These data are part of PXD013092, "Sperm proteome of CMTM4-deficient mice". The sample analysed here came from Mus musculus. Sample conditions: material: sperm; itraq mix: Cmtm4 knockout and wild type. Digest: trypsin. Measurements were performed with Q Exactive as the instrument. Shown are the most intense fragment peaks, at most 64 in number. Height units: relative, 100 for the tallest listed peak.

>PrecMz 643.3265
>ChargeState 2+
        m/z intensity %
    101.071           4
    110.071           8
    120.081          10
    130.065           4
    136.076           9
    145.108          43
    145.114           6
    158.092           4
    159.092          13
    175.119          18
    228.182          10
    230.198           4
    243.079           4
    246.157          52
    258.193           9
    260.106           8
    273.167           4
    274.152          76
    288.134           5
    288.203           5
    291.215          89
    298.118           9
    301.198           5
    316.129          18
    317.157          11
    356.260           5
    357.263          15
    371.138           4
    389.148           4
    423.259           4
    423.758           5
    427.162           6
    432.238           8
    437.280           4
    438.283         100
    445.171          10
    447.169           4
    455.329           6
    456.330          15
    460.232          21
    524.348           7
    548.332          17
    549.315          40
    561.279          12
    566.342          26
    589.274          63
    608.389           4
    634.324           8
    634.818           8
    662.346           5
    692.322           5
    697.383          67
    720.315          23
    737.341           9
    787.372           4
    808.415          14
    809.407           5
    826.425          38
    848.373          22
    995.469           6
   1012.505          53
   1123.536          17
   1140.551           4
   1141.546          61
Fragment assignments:
* 101.071 = immonium Q
* 120.081 = immonium F
* 145.108 = intact tag
* 159.092 = immonium W
* 246.157 = a1
* 260.106 = int MQ
* 274.152 = b1
* 288.134 = int WE-CO
* 291.215 = y1
* 298.118 = int WE-H2O
* 316.129 = int WE
* 371.138 = int EMQ-H2O
* 389.148 = int EMQ
* 432.238 = a2
* 438.283 = y2
* 447.169 = int WEM
* 460.232 = b2
* 548.332 = y3-H2O
* 549.315 = y3-NH3
* 561.279 = a3
* 566.342 = y3
* 589.274 = b3
* 634.324 = precursor-H2O++
* 634.818 = precursor-NH3++
* 692.322 = a4
* 697.383 = y4
* 720.315 = b4
* 808.415 = y5-H2O
* 826.425 = y5
* 848.373 = b5
* 995.469 = y6-NH3
* 1012.505 = y6
Ranked matches:
- [+144.1021]-EWEMQFK[+144.1021] 99%
Modified residues: an iTRAQ 4-plex tag on the N-terminus and an iTRAQ 4-plex tag on K7
Theoretical neutral mass: 1284.6416 Da
Error: -2.5 ppm
Matched intensity: 75%
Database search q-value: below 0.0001
Source protein: Membrane-associated progesterone receptor component 2 (Pgrmc2, Q80UU9)
Residues: 179-185